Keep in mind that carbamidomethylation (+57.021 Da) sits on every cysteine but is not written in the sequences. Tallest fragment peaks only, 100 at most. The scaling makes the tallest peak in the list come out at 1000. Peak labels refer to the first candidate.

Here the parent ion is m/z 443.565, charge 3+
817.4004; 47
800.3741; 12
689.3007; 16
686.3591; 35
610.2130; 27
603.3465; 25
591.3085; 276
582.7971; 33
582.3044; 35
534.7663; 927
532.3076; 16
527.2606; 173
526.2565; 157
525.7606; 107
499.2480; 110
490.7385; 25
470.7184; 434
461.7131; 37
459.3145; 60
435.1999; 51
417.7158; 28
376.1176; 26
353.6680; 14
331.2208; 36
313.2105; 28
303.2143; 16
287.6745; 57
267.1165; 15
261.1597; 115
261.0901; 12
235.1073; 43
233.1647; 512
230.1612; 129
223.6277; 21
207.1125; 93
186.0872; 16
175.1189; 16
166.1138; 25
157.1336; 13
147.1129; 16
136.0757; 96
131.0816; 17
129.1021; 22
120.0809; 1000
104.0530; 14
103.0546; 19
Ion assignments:
147.11,y1 +K
303.21,y2 +R
459.31,y3 +R
230.16,y3++
287.67,y4++ +D
417.72,y6++ +ME
499.25,y7++ +Y
534.77,y8++ +A
591.31,y9++ +L
261.16,b2 +FL
129.10,y1-H2O
686.36,y5-NH3
817.40,y6-NH3
490.74,y7-NH3++
525.76,y8-H2O++
526.26,y8-NH3++
582.30,y9-H2O++
582.80,y9-NH3++
233.16,a2
207.11,int. AY-CO
235.11,int. AY
261.09,int. ME
313.21,int. RR
376.12,int. MED
104.05,M immonium
120.08,F immonium
136.08,Y immonium
Top candidate: FLAYMEDRRK [very high, 99%]
Modifications: none
Share of listed intensity explained: 80%
From protein: Chromodomain-helicase-DNA-binding protein 8 (CHD8, Q9HCK8)
Residues: 2353-2362
Order not fixed by the main ion series: M5-E6

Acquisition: Taxon: Homo sapiens. Conditions of this sample: strain: U2OS; extract: His10-SUMO-2 conjugate purification (denaturing). The protein sample was treated with trypsin for digestion. The fragmentation method was HCD.